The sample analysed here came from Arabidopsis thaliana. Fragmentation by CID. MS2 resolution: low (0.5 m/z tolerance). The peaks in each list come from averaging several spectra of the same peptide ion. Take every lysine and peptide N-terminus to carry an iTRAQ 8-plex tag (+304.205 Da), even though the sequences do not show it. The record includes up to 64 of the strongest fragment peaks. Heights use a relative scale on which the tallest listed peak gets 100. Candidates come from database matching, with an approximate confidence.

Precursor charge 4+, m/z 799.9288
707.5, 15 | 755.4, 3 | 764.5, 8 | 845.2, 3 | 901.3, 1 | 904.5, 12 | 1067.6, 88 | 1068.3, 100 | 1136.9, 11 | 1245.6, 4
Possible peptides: {"ATTEVGEAPATTTEAETTELPEIVK": "uncertain, 60%", "none of these": "uncertain, 40%"}
Fragment matches:
707.5 → b4+
1067.6 → y17++
1245.6 → y21++